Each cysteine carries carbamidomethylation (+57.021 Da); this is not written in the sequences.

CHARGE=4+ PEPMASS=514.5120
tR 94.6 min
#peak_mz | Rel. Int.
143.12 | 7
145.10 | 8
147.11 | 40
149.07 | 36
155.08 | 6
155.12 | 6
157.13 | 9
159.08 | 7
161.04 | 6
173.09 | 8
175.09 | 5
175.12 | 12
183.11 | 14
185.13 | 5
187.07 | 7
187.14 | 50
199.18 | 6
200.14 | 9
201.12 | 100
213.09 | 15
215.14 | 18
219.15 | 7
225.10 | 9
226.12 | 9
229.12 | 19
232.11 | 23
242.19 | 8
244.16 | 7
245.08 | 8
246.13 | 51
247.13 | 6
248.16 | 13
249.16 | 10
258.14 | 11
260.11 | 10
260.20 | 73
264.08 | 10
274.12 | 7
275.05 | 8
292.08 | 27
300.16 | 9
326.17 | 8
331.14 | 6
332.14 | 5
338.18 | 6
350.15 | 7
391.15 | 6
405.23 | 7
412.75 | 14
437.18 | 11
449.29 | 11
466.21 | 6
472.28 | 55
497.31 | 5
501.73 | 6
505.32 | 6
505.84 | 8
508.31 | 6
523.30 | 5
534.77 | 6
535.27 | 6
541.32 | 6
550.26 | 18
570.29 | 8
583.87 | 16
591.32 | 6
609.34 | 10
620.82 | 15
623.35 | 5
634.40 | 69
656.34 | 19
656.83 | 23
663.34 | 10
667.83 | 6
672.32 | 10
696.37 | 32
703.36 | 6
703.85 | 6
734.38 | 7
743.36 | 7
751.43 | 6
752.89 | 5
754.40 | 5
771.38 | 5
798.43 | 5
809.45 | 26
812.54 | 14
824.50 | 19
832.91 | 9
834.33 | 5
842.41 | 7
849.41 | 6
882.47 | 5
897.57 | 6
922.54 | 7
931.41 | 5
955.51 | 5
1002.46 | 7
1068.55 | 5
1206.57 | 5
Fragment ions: y1 147.11 | y2 260.20 | y4 472.28 | y5 609.34 | y6 696.37 | y7 809.45 | y7(2+) 405.23 | y8 922.54 | b2 292.08 | b3 391.15 | y2-H2O 242.19 | y5-H2O 591.32 | a2 264.08 | int PDI 326.17 | int CVA 331.14 | int LSH 338.18 | int HPD 350.15 | int SHPD 437.18
Match: MCVAKDELDALLSHPDIK, 99%
Precursor mass error: +0.6 ppm
Explained intensity: 26%
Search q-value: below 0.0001
Protein: ADP-ribosylation factor-like protein 6 (NEMVEDRAFT_v1g216064, A7SR08)
Residues: 102-119
Taxon: Nematostella vectensis

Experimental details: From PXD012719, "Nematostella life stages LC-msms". The sample analysed here came from Nematostella vectensis. Peptides were produced with trypsin as the protease. The measurements used Q Exactive as the mass spectrometer and HCD for fragmentation.